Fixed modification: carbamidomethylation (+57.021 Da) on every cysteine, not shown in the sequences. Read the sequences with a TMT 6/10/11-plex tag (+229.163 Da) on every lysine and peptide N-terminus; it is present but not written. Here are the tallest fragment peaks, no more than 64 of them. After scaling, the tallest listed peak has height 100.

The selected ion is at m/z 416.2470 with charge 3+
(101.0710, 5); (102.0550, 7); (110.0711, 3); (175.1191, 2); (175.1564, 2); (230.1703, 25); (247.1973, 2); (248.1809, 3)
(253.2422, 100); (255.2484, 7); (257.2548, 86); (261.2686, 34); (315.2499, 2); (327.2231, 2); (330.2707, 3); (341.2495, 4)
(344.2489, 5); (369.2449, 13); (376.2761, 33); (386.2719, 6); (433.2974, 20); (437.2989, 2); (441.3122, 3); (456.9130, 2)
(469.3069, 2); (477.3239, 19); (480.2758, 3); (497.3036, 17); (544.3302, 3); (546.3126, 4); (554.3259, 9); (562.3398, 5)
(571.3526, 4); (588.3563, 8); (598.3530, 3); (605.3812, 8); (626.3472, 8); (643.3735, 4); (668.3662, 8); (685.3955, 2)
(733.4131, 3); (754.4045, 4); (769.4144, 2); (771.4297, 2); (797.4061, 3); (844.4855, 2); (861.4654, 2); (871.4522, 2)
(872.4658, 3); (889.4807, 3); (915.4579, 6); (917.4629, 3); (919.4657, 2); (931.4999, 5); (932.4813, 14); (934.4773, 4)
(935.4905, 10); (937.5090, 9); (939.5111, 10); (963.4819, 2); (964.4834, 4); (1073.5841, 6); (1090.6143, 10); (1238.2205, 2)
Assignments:
m/z 376.2761: y1
m/z 433.2974: y2
m/z 562.3398: y3
m/z 861.4654: y6
m/z 386.2719: b1
m/z 571.3526: b3
m/z 685.3955: b4
m/z 871.4522: b6
m/z 544.3302: y3-H2O
m/z 497.3036: b2-NH3
m/z 554.3259: b3-NH3
m/z 668.3662: b4-NH3
m/z 797.4061: b5-NH3
m/z 101.0710: immonium Q
m/z 102.0550: immonium E
m/z 230.1703: tag ion
Best match: RQGNEGK
Confidence: very high, 99%
PTMs: only the fixed ones; Formula: C46[13C]8H93N15[15N]2O16; Precursor error: -0.3 ppm; Cleavages seen: 5 of 6; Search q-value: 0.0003; Stretches of unproven order: Q2-G3

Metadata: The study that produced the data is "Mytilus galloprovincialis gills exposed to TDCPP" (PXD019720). The sample material stems from Mytilus galloprovincialis. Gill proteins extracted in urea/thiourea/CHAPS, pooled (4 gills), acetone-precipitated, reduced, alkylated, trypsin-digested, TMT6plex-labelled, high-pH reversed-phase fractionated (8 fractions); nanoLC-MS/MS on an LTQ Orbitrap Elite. Sample conditions: run type: fraction series; material: gills; mixed conditions: control, solvent control (acetone) and TDCPP 10 µg/L at 7 and 28 days; extract: high pH reversed-phase peptide fraction; fraction: fraction 4. The peptides come from proteins digested with trypsin. Acquisition instrument: LTQ Orbitrap Elite.